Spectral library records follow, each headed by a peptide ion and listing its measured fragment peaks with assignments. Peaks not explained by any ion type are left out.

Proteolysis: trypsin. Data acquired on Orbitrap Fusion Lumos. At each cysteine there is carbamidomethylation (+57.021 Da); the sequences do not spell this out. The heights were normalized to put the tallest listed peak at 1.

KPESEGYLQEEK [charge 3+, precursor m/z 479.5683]
pic 136.0754 / 1.000 [Imm-Y];
pic 628.2921 / 0.819 [b6];
pic 791.3561 / 0.706 [b7];
pic 646.3397 / 0.525 [y5];
pic 516.2288 / 0.467 [y4-17];
pic 533.2552 / 0.387 [y4];
pic 129.1022 / 0.266 [y1-18];
pic 147.1126 / 0.249 [y1];
pic 515.2468 / 0.196 [y4-18];
pic 276.1563 / 0.190 [y2];
pic 387.1867 / 0.165 [y3-18];
pic 258.1446 / 0.157 [y2-18];
pic 130.0858 / 0.124 [y1-17];
pic 405.1965 / 0.116 [y3];
pic 102.0545 / 0.106 [Imm-E];
pic 773.3435 / 0.098 [b7-18];
pic 226.1545 / 0.096 [b2];
pic 337.1860 / 0.087 [b3-18];
pic 571.2729 / 0.067 [b5];
pic 227.1028 / 0.060 [int. PE];
pic 866.4190 / 0.056 [y7];
pic 242.1506 / 0.054 [int. LQ];
pic 442.2320 / 0.054 [b4];
pic 323.6736 / 0.051 [y5^2+];
pic 763.3605 / 0.047 [a7];
pic 101.0703 / 0.041 [Imm-Q];
pic 355.2000 / 0.039 [b3]
Conf.: almost certain, 99%

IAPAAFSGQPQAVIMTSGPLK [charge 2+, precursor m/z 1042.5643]
pic 1241.6877 / 1.000 [y12];
pic 240.1344 / 0.332 [int. APA];
pic 733.3849 / 0.244 [y7];
pic 846.4757 / 0.229 [y8];
pic 1426.7803 / 0.175 [y14];
pic 602.3509 / 0.142 [y6];
pic 387.2040 / 0.120 [int. PAAF];
pic 501.3045 / 0.107 [y5];
pic 1513.8173 / 0.107 [y15];
pic 129.1018 / 0.107 [y1-18];
pic 311.1727 / 0.096 [int. APAA];
pic 1016.5781 / 0.094 [y10];
pic 185.1286 / 0.078 [b2];
pic 297.1559 / 0.063 [int. PQA];
pic 950.4953 / 0.062 [y19^2+];
pic 424.2560 / 0.060 [b5];
pic 1223.7010 / 0.058 [y12-18];
pic 292.1289 / 0.048 [int. FSG];
pic 353.2191 / 0.048 [b4];
pic 282.1805 / 0.040 [b3]
Conf.: almost certain, 99%

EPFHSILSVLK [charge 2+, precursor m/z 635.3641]
pic 896.5558 / 1.000 [y8];
pic 147.1127 / 0.988 [y1];
pic 759.4976 / 0.913 [y7];
pic 260.1966 / 0.882 [y2];
pic 806.4187 / 0.831 [b7-18];
pic 893.4506 / 0.767 [b8-18];
pic 693.3352 / 0.655 [b6-18];
pic 129.1022 / 0.593 [y1-18];
pic 130.0862 / 0.566 [y1-17];
pic 580.2502 / 0.564 [b5-18];
pic 493.2189 / 0.466 [b4-18];
pic 1043.6246 / 0.461 [y9];
pic 110.0712 / 0.415 [Imm-H];
pic 992.5192 / 0.412 [b9-18];
pic 120.0807 / 0.335 [Imm-F];
pic 1140.6779 / 0.324 [y10];
pic 446.2972 / 0.288 [y4];
pic 672.4636 / 0.231 [y6];
pic 878.5455 / 0.215 [y8-18];
pic 257.1395 / 0.211 [int. FH-28];
pic 199.1076 / 0.209 [a2];
pic 559.3810 / 0.208 [y5];
pic 285.1339 / 0.165 [int. FH];
pic 1105.6035 / 0.150 [b10-18];
pic 911.4614 / 0.149 [b8];
pic 359.2643 / 0.134 [y3];
pic 242.1858 / 0.122 [y2-18];
pic 511.2299 / 0.112 [b4];
pic 209.0918 / 0.108 [b2-18];
pic 824.4291 / 0.100 [b7];
pic 1025.6147 / 0.096 [y9-18];
pic 356.1591 / 0.090 [b3-18];
pic 225.0980 / 0.082 [int. HS];
pic 711.3477 / 0.075 [b6];
pic 1010.5259 / 0.072 [b9];
pic 227.1014 / 0.066 [b2];
pic 451.2672 / 0.065 [int. HSIL]
Conf.: almost certain, 99%

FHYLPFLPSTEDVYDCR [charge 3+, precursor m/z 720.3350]
pic 1241.5074 / 1.000 [y10];
pic 335.1485 / 0.995 [y2];
pic 448.1970 / 0.796 [b3];
pic 805.4019 / 0.742 [b6];
pic 827.3337 / 0.611 [y6];
pic 561.2807 / 0.588 [b4];
pic 1144.4553 / 0.542 [y9];
pic 918.4863 / 0.537 [b7];
pic 613.2382 / 0.495 [y4];
pic 285.1342 / 0.463 [b2];
pic 712.3066 / 0.440 [y5];
pic 1057.4229 / 0.403 [y8];
pic 956.3749 / 0.336 [y7];
pic 530.2073 / 0.208 [int. PSTED];
pic 658.3347 / 0.185 [b5];
pic 890.4913 / 0.182 [a7];
pic 777.4095 / 0.171 [a6];
pic 450.1732 / 0.144 [y3];
pic 185.0918 / 0.129 [int. PS];
pic 1223.4919 / 0.121 [y10-18];
pic 358.2119 / 0.112 [int. LPF];
pic 157.0969 / 0.112 [int. PS-28];
pic 245.1275 / 0.110 [int. PF];
pic 533.2878 / 0.091 [a4];
pic 167.0811 / 0.089 [int. PS-18];
pic 120.0806 / 0.082 [Imm-F];
pic 938.3568 / 0.074 [y7-18];
pic 136.0756 / 0.068 [Imm-Y];
pic 217.1332 / 0.064 [int. PF-28];
pic 110.0712 / 0.060 [Imm-H];
pic 257.1391 / 0.059 [a2];
pic 301.1294 / 0.058 [int. HY];
pic 175.1187 / 0.058 [y1];
pic 318.1223 / 0.056 [y2-17];
pic 328.1152 / 0.054 [int. TED-18];
pic 414.2133 / 0.053 [int. HYL];
pic 433.1498 / 0.046 [y3-17];
pic 1039.4109 / 0.043 [y8-18];
pic 415.1844 / 0.042 [int. PSTE];
pic 346.1223 / 0.042 [int. TED];
pic 203.1012 / 0.035 [int. TE-28];
pic 231.0980 / 0.035 [int. TE];
pic 1127.4240 / 0.034 [y9-17]
Conf.: almost certain, 99%